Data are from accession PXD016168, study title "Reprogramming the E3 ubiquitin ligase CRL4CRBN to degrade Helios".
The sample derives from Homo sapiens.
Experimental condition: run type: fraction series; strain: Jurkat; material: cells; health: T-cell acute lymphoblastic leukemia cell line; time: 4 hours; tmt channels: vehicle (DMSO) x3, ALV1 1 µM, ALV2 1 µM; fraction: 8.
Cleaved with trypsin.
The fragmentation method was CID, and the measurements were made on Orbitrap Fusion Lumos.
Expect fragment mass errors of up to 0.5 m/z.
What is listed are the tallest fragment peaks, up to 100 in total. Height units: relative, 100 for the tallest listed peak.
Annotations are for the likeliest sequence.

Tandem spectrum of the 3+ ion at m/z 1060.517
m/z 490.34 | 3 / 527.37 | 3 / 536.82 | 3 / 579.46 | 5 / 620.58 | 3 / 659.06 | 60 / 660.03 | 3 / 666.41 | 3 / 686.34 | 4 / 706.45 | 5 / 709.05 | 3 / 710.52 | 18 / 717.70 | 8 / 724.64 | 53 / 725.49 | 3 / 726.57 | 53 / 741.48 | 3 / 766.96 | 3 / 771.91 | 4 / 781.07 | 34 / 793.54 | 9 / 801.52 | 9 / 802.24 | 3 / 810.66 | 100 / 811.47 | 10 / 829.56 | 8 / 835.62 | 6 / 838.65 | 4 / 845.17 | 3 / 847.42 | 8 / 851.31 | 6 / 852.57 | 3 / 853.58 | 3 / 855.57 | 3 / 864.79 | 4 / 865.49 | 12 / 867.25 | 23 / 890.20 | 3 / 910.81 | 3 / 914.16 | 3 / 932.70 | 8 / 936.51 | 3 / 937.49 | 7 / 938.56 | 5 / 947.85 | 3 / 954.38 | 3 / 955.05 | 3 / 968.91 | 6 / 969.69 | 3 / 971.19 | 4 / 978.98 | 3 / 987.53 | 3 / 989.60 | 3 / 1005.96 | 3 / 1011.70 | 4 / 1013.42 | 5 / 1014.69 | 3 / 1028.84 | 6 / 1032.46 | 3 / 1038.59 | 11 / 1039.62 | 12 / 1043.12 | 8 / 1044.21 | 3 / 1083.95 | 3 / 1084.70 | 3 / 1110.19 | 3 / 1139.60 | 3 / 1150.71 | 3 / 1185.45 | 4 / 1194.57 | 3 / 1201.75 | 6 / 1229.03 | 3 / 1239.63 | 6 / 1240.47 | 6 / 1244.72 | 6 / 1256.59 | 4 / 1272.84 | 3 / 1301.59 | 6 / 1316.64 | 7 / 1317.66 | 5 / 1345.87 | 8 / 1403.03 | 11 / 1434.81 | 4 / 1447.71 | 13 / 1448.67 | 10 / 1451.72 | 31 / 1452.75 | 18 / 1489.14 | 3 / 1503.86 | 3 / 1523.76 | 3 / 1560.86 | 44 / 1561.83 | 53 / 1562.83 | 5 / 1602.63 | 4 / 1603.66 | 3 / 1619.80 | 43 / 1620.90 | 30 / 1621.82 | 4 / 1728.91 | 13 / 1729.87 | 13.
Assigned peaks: 490.34 is y2 | 706.45 is y4 | 793.54 is y5 | 937.49 is y7 | 1038.59 is y8 | 1239.63 is y10 | 1451.72 is y12 | 726.57 is y12^2 | 1619.80 is y14 | 810.66 is y14^2 | 867.25 is y15^2 | 932.70 is y16^2 | 579.46 is b3 | 666.41 is b4 | 852.57 is b5 | 1201.75 is b8 | 1316.64 is b9 | 659.06 is b9^2 | 1447.71 is b10 | 724.64 is b10^2 | 1560.86 is b11 | 781.07 is b11^2 | 829.56 is b12^2 | 1728.91 is b13 | 971.19 is b15^2 | 1014.69 is b16^2 | 1150.71 is b19^2 | 1403.03 is b24^2 | 801.52 is y14-18^2 | 717.70 is y12-18^2 or y12-17^2 | 1240.47 is y10 M+1 | 1317.66 is b9 M+1 | 1448.67 is b10 M+1 | 1452.75 is y12 M+1 | 1561.83 is b11 M+1 | 1620.90 is y14 M+1 | 1729.87 is b13 M+1
Top hit: [TMT6plex]-HIVSWGYEDMLPAPDSNTGSSSENK[TMT6plex]
How sure: firm
Explained intensity: 72%
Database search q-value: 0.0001